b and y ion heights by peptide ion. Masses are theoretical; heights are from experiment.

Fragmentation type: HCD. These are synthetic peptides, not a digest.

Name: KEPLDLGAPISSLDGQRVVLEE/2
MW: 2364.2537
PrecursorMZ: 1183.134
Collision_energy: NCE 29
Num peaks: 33
148.060 1 y1
258.145 16 b2
277.103 3 y2
355.198 2 b3
390.187 5 y3
468.282 23 b4
583.309 72 b5
696.393 39 b6
744.425 9 y6
753.414 15 b7
771.412 5 y14²⁺
824.451 83 b8
872.484 4 y7
889.476 6 b17²⁺
891.983 3 y17²⁺
921.504 2 b9
929.505 84 y8
939.010 6 b18²⁺
988.544 20 b19²⁺
1034.588 10 b10
1044.532 15 y9
1045.086 18 b20²⁺
1054.565 100 y20²⁺
1109.608 24 b21²⁺
1119.087 12 y21²⁺
1121.620 5 b11
1157.616 8 y10
1208.652 2 b12
1244.648 10 y11
1331.680 18 y12
1436.763 10 b14
1541.817 26 y14
1669.875 2 y16

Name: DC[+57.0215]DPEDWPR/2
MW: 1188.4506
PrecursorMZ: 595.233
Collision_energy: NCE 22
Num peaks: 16
175.119 3 y1
272.172 25 y2
276.065 47 b2
391.092 51 b3
400.190 11 y6²⁺
457.704 7 y7²⁺
458.251 15 y3
488.145 1 b4
537.719 6 y8²⁺
573.278 7 y4
617.187 2 b5
702.321 5 y5
732.214 6 b6
799.373 100 y6
914.400 63 y7
918.293 12 b7

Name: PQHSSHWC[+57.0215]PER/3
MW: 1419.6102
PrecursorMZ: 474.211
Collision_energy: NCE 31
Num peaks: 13
175.119 58 y1
226.119 50 b2
401.214 82 y3
442.695 15 y6²⁺
486.211 13 y7²⁺
529.727 23 y8²⁺
561.245 69 y4
598.257 100 y9²⁺
674.300 27 b6
747.324 81 y5
884.383 13 y6
971.415 29 y7
1058.447 25 y8

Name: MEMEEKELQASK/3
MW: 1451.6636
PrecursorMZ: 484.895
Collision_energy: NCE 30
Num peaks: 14
147.113 67 y1
234.145 31 y2
261.090 53 b2
305.182 11 y3
402.235 8 y7²⁺
433.241 9 y4
466.756 8 y8²⁺
531.277 11 y9²⁺
546.325 22 y5
596.798 100 y10²⁺
661.319 75 y11²⁺
675.367 25 y6
932.505 23 y8
1061.547 10 y9

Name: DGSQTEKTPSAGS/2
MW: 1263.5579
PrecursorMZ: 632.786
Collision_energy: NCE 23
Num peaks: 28
106.050 4 y1
163.071 33 y2
173.056 9 b2
234.108 14 y3
260.088 18 b3
321.140 5 y4
388.146 23 b4
418.193 91 y5
472.720 4 b9²⁺
489.194 22 b5
503.246 21 y10²⁺
516.236 12 b10²⁺
519.241 24 y6
546.762 12 y11²⁺
551.754 32 b11²⁺
575.273 4 y12²⁺
580.265 45 b12²⁺
618.237 19 b6
647.336 45 y7
746.332 10 b7
776.378 56 y8
847.379 78 b8
877.426 100 y9
944.432 2 b9
1005.485 9 y10
1031.464 28 b10
1102.501 30 b11
1159.523 4 b12